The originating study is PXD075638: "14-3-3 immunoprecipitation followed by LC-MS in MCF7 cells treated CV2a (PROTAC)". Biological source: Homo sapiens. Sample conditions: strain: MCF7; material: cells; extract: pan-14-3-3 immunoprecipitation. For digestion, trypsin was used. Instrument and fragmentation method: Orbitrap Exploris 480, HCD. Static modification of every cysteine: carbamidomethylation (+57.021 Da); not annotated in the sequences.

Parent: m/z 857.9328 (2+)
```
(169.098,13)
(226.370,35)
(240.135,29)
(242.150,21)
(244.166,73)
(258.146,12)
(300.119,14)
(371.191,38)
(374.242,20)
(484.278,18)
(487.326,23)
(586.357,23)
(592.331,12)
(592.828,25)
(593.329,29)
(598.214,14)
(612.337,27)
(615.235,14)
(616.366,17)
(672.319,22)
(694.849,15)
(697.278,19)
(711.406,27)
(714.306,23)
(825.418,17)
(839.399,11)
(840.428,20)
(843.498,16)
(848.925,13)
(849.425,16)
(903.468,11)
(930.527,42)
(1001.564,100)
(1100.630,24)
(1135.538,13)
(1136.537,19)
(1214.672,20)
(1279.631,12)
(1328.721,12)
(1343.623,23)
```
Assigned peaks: {"1001.564": "y11", "244.166": "y2", "930.527": "y10", "240.135": "internal-VAS-18", "1100.630": "y12", "586.357": "y6", "714.306": "b7", "1214.672": "y13", "697.278": "b7-17", "849.425": "p-17^2+", "843.498": "y9", "300.119": "b3", "615.235": "b6", "598.214": "b6-17", "848.925": "p-18^2+", "1328.721": "y14", "258.146": "internal-VAS"}
Top candidate: SPDSNNVASSAVGTALPK - 99%
Chemical formula: C71H119N21O28
Monoisotopic mass: 1713.8533 Da
Mass error: -1.3 ppm
Share of listed intensity explained: 50%
Backbone bonds with an ion: 9 of 17
Measured neutral mass: 1713.851 Da